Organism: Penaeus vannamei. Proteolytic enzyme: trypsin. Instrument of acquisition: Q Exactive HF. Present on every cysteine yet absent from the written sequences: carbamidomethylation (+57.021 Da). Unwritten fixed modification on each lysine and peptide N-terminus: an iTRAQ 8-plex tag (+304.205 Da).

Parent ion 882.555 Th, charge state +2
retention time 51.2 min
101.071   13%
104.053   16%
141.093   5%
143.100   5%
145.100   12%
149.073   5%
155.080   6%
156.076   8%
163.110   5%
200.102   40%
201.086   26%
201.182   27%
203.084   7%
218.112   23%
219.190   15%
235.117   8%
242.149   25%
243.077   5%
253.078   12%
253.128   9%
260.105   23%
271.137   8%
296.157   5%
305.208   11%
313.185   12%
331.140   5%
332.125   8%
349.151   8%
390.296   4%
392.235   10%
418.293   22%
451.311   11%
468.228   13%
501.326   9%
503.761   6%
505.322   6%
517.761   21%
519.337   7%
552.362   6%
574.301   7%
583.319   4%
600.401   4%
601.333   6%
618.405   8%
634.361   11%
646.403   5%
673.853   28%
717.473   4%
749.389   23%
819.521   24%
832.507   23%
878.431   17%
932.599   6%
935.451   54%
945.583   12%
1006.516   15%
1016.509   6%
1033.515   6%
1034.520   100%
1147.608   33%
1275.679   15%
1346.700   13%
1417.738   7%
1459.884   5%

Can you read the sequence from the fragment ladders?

The precursor at m/z 882.555 with charge 2+ has a neutral mass of 1763.095 Da.

y series, read from the C-terminus, beginning at water plus a proton (19.018):
y1 451.311: +432.293 = K(+304.21)
y2 552.362: +101.051 = T
y 819.521: +267.159 = a stretch that the mass alone does not identify
y 932.599: +113.078 = L/I
Step from the final y ion to the whole peptide (MH+): 831.50 = a stretch that the mass alone does not identify

With a proton (1.007) as the starting point, the b ladder from the N-terminus reads:
b1 418.293: +417.286 = L/I with the terminal +304.21
b2 519.337: +101.044 = T
b3 618.405: +99.068 = V
b4 717.473: +99.068 = V
b5 832.507: +115.034 = D
b6 945.583: +113.076 = L/I

So far the sequence reads LTVVDL{267.159}TK, with masses in place of the unread parts. Mass does not tell L from I, so L stands for either.

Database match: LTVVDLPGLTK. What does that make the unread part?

267.159 = PGL (calculated 267.158)
Its calculated mass is 1763.102 Da, and the precursor gives 1763.095.

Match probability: 0.99
Peak annotations:
451.311 y1
552.362 y2
819.521 y5
932.599 y6
418.293 b1
519.337 b2
618.405 b3
717.473 b4
832.507 b5
945.583 b6
501.326 b2-18
600.401 b3-18
390.296 a1
305.208 whole tag